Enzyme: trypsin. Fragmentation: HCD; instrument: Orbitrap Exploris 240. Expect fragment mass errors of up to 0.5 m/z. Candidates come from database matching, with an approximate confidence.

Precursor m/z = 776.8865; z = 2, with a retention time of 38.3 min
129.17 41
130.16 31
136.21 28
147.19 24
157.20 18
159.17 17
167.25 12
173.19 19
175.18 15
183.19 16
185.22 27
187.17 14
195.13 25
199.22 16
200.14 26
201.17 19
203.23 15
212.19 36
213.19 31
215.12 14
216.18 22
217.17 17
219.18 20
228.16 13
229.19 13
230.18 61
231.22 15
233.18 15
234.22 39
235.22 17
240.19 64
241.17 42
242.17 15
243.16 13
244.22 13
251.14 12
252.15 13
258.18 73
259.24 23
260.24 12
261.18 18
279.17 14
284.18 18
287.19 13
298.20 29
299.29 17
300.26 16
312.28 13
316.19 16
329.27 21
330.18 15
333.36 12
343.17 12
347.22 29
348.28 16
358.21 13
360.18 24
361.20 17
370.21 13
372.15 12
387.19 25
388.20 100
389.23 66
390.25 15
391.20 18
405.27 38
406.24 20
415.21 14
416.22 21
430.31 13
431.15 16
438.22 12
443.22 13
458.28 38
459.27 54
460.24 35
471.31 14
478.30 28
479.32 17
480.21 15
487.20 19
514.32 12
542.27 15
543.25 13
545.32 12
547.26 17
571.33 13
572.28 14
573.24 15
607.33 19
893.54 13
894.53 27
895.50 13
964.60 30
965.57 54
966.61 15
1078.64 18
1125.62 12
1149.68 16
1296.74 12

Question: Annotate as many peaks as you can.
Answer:
y1+	147.19
y2+	234.22
y3+	347.22
y4+	478.30
y5+	607.33
y8+	893.54
y9+	964.60
b2+	258.18
b3+	405.27
y1-H2O+	129.17
y2-H2O+	216.18
y3-H2O+	329.27
b2-H2O+	240.19
b3-H2O+	387.19
b3-NH3+	388.20
b4-H2O+	458.28
b4-NH3+	459.27
b5-H2O+	571.33
b5-NH3+	572.28
a2+	230.18

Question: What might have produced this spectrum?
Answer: QEFAIASAQEMLSK
Confidence: near certain

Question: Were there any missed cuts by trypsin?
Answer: No, none.

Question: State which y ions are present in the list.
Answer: y1, y2, y3, y4, y5, y8 and y9.

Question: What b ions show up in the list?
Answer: b2 and b3.